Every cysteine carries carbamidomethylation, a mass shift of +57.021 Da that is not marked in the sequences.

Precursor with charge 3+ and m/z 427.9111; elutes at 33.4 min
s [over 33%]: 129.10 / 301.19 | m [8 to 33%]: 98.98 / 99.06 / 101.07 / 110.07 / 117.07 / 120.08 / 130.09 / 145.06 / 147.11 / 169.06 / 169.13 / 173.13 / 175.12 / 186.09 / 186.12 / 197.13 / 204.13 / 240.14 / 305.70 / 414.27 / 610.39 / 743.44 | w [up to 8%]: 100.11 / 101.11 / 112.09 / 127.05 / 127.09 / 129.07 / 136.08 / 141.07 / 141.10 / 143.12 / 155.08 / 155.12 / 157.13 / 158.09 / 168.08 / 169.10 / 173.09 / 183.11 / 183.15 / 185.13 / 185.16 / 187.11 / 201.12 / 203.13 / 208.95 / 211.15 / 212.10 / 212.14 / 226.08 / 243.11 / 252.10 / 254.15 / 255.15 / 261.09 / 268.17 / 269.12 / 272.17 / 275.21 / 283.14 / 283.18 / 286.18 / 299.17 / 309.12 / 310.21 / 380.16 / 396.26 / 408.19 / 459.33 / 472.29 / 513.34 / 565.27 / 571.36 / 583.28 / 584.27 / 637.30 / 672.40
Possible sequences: {"GSLGQGTAPVLPGK": "99%"}
Modifications: none | Error: +2.0 ppm | Explained intensity: 71% | Species: Homo sapiens | Observed mass: 1280.711 Da | Residues the ladder does not order: G1-S2, L3-A8
Ions assigned: y1+ +K 147.11; y2+ +G 204.13; y3+ +P 301.19; y4+ +L 414.27; y5+ +V 513.34; y6+ +P 610.39; y6++ 305.70; b2+ +GS 145.06; y1-H2O+ 129.10; y1-NH3+ 130.09; y2-H2O+ 186.12; y2-NH3+ 187.11; y3-H2O+ 283.18; y4-H2O+ 396.26; b2-H2O+ 127.05; b3-H2O+ 240.14; b7-NH3+ 584.27; a2+ 117.07; int(PG-CO) 127.09; int(AP-CO) 141.10; int(PG) 155.08; int(GQ-CO) 158.09; int(AP) 169.10; int(PV-CO) 169.13; int(TA) 173.09; int(SL-CO) 173.13; int(SL-H2O) 183.11; int(LP-CO) 183.15; int(GQ) 186.09; int(PV) 197.13; int(SL) 201.12; int(LP) 211.15; int(GQG) 243.11; int(APV) 268.17; int(LGQ) 299.17; int(PVL) 310.21; Imm-Q 101.07; Imm-K 101.11

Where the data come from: The sample is from Homo sapiens. Sample conditions: strain: Flp-In T-REx HEK293; material: cell lysate; genotype: stable expression of EGFP-CALCOCO1; treatment: bait: EGFP-CALCOCO1; extract: GFP immunoprecipitate. Protein digestion was performed with trypsin. Run on Q Exactive, fragmented with HCD.